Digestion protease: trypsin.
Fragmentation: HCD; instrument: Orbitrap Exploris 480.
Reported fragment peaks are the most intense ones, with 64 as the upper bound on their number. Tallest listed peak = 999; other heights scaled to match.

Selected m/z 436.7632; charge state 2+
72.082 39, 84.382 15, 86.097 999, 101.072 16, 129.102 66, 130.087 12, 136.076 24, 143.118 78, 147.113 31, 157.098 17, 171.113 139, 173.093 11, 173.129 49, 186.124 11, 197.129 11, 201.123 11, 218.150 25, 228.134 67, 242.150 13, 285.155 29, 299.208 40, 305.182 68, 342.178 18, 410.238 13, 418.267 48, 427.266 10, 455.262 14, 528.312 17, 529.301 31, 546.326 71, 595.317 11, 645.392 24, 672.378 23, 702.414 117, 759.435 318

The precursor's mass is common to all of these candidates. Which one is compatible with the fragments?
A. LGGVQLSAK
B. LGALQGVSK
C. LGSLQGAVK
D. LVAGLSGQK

It is A, LGGVQLSAK.

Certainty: 99%
Marked peaks: 72.08 (imm V), 86.10 (imm L/I), 101.07 (imm Q), 129.10 (y1-H2O), 130.09 (y1-NH3), 143.12 (a2), 147.11 (y1), 157.10 (GV internal), 171.11 (b2), 201.12 (y2-NH3), 218.15 (y2), 228.13 (b3), 242.15 (QL internal), 285.16 (GVQ internal), 305.18 (y3), 342.18 (GGVQ internal), 418.27 (y4), 427.27 (a5), 455.26 (b5), 528.31 (y5-H2O), 529.30 (y5-NH3), 546.33 (y5), 645.39 (y6), 702.41 (y7), 759.44 (y8)